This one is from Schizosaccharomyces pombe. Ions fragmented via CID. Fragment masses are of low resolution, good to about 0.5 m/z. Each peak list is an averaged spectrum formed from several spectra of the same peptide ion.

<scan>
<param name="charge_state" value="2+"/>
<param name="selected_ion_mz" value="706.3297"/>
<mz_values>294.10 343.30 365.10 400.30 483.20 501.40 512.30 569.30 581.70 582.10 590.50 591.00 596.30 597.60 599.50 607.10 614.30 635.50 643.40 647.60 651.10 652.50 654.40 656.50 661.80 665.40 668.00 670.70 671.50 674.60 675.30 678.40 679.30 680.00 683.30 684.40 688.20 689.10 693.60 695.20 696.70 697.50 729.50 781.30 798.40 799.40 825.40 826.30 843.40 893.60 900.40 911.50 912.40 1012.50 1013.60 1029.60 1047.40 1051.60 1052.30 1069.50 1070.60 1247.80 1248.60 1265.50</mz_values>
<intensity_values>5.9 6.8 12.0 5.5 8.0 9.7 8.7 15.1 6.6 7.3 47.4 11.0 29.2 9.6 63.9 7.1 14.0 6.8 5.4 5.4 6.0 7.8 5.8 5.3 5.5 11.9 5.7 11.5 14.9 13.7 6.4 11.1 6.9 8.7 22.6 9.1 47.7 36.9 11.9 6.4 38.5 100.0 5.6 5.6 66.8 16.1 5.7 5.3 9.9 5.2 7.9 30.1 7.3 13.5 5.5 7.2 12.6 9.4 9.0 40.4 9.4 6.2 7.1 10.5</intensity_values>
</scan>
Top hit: DVQGTIDNGFAM[Oxidation]K
Certainty: 99%
Intensity explained: 63% | Residues the ladder does not order: D1-V2
Fragment annotation: 697.50: precursor-H2O++, 798.40: y7, 599.50: y11++, 590.50: y11-H2O++, 1069.50: y10, 911.50: y8, 596.30: b6-H2O, 683.30: y6, 799.40: y7 isotope, 569.30: y5, 614.30: b6, 1012.50: y9, 1047.40: b10, 365.10: y3, 1265.50: b12, 843.40: b8, 501.40: b5, 1070.60: y10 isotope, 684.40: y6 isotope, 512.30: y4, 483.20: b5-H2O, 900.40: b9, 912.40: y8 isotope, 1029.60: b10-H2O, 1248.60: b12-NH3, 343.30: b3, 294.10: y2, 825.40: b8-H2O, 781.30: y7-NH3, 400.30: b4, 1013.60: y9 isotope